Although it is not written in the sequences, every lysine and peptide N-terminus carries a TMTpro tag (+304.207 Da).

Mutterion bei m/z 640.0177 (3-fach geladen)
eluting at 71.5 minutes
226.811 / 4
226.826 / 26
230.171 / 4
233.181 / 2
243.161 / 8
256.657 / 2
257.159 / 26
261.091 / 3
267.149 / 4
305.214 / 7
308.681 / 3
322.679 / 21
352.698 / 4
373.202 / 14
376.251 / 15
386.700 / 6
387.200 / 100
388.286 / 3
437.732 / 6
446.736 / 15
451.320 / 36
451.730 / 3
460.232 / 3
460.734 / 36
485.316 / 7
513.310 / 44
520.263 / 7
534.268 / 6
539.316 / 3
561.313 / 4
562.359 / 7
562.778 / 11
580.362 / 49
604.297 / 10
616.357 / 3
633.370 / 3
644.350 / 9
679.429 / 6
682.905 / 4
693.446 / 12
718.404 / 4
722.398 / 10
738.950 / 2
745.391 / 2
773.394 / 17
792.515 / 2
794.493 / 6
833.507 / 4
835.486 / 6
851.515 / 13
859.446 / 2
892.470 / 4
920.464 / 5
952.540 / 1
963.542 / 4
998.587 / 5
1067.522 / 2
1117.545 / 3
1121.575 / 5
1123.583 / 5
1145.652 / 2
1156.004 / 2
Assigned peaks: b2^2+ = 257.159, int. ME = 261.091, tag ion = 305.214, b3^2+ = 322.679, b1 = 376.251, b4^2+ = 387.200, y1 = 451.320, b5-H2O^2+ = 451.730, b5^2+ = 460.734, a2 = 485.316, b2 = 513.310, b6^2+ = 534.268, b7^2+ = 562.778, y2 = 580.362, b8-H2O^2+ = 604.297, a3 = 616.357, b3 = 644.350, y3 = 693.446, b4 = 773.394, y4 = 794.493, y5-H2O = 833.507, y5 = 851.515, a5 = 892.470, b5 = 920.464, y6 = 998.587, b6 = 1067.522, y7 = 1145.652
Candidates:
- AHMEFFGTIEK | 99%
PTMs: only the fixed ones
Elemental formula: C76[13C]14H138N16[15N]4O23S
Calculated mass: 1917.0316 Da
Matched intensity: 71%
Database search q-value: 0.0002
Protein: UDP-N-acetylmuramoyl-tripeptide--D-alanyl-D-alanine ligase (murF, Q6MIF5)
Measured neutral mass: 1917.031 Da
Residues whose order the peaks leave open: none
Another precursor seems to contribute: TTASGLQYIVEK, charge 3, m/z 640.04; its peaks: y3 = 679.429, b5 = 722.398, y4 = 792.515, b6 = 835.486, b7 = 963.542

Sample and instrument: Sample from Bdellovibrio bacteriovorus HD100. Experimental condition: strain: HD100 and K-12 MG1655; material: cell pellet; genotype: wild type; medium: Ca/HEPES buffer. For digestion, trypsin was used. Data were collected on Orbitrap Fusion Lumos.